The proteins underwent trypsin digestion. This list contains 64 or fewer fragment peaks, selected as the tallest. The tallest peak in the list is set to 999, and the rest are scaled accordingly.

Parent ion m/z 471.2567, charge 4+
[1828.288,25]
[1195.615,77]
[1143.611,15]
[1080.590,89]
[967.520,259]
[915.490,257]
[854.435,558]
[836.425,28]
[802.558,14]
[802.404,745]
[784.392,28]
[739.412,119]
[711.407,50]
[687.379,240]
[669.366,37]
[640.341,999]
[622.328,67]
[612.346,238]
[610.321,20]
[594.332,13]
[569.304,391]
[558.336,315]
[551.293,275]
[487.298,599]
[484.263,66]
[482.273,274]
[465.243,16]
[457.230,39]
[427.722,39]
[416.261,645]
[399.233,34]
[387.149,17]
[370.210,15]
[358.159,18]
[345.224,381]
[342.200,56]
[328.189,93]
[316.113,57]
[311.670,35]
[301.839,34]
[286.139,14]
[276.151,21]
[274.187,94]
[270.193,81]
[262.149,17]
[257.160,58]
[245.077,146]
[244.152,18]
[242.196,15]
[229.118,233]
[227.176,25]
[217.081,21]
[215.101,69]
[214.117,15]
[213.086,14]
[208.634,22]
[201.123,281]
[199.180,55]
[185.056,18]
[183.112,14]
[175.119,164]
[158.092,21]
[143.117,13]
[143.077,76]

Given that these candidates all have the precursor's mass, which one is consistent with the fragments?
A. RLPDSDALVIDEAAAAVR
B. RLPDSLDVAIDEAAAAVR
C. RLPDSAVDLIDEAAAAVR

It's C: RLPDSAVDLIDEAAAAVR. Matching b and y ions: 19 for A, 19 for B and 22 for C.

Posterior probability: 99%
Peak labels: 640.34 is b6, 802.40 is y8, 416.26 is y4, 487.30 is y5, 854.44 is b8, 569.30 is b5, 345.22 is y3, 558.34 is y6, 201.12 is internal DL-CO, 551.29 is b5-H2O, 482.27 is b4, 967.52 is b9, 915.49 is y9, 687.38 is y7, 612.35 is a6, 229.12 is internal DL, 175.12 is y1, 245.08 is internal DE, 739.41 is b7, 274.19 is y2, 270.19 is b2, 215.10 is internal VD, 622.33 is b6-H2O, 484.26 is b9++, 257.16 is y2-NH3, 316.11 is internal DEA, 342.20 is internal DLI, 199.18 is internal LI-CO, 427.72 is b8++, 457.23 is internal DLID, 669.37 is y7-H2O, 311.67 is b6-H2O++, 399.23 is y4-NH3, 784.39 is y8-H2O, 836.43 is b8-H2O, 227.18 is internal LI, 208.63 is y4++, 276.15 is b5-H2O++, 217.08 is internal DE-CO, 158.09 is y1-NH3, 358.16 is internal IDE, 244.15 is y5++, 387.15 is internal DEAA, 465.24 is b4-NH3, 242.20 is a2, 1143.61 is y11, 214.12 is internal AAA, 370.21 is b7++, 286.14 is internal AVD, 213.09 is internal PD